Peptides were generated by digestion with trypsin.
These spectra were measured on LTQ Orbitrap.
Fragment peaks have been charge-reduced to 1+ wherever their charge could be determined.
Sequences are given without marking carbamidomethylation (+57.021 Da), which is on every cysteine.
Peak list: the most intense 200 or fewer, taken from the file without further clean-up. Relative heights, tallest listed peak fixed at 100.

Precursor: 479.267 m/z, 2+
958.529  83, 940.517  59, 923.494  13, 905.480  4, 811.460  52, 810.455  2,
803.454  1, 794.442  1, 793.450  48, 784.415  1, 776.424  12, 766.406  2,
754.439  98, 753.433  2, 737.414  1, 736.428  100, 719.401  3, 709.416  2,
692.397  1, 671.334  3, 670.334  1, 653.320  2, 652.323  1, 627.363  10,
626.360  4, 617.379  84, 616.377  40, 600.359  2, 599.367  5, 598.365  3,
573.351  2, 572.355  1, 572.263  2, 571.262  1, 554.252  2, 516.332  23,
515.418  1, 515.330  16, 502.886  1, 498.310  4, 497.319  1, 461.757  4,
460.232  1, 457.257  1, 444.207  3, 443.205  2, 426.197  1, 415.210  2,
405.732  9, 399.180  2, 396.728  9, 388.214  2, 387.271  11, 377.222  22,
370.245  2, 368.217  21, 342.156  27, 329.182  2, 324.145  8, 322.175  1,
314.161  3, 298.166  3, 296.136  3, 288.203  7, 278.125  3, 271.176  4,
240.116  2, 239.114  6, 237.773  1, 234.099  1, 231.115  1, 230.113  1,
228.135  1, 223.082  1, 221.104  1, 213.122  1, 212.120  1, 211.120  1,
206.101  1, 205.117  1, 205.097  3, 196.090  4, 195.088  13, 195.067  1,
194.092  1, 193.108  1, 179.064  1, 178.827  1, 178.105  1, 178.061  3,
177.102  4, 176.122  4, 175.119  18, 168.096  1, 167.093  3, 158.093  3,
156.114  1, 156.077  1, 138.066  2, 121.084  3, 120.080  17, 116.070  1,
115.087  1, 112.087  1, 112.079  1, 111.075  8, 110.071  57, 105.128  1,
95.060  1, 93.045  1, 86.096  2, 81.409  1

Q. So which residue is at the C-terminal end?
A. R = arginine.

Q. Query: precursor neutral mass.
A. It is 956.519 Da, since (m/z − 1.00728) × 2 gives that value.

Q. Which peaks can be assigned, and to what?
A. [(175.119, "y1 +R"), (288.203, "y2 +L"), (387.271, "y3 +V"), (515.330, "y4 +Q"), (616.377, "y5 +T"), (753.433, "y6 +H"), (377.222, "y6^2+"), (810.455, "y7 +G"), (405.732, "y7^2+"), (205.097, "b2 +FG"), (342.156, "b3 +H"), (443.205, "b4 +T"), (571.262, "b5 +Q"), (670.334, "b6 +V"), (158.093, "y1-17"), (271.176, "y2-17"), (370.245, "y3-17"), (497.319, "y4-18"), (598.365, "y5-18"), (368.217, "y6-18^2+"), (396.728, "y7-18^2+"), (324.145, "b3-18"), (652.323, "b6-18"), (177.102, "a2"), (314.161, "a3"), (415.210, "a4"), (278.125, "int. GHT-18"), (296.136, "int. GHT"), (329.182, "int. TQV"), (86.096, "imm(L/I)"), (110.071, "imm(H)"), (112.087, "imm(R-17)"), (120.080, "imm(F)"), (111.075, "imm(H) isotope"), (112.079, "imm(H) 2nd isotope"), (121.084, "imm(F) isotope"), (176.122, "y1 isotope"), (178.105, "a2 isotope"), (206.101, "b2 isotope")]

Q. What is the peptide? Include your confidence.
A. FGHTQVLR
Est. probability: 99%

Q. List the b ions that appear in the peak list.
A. b2, b3, b4, b5 and b6.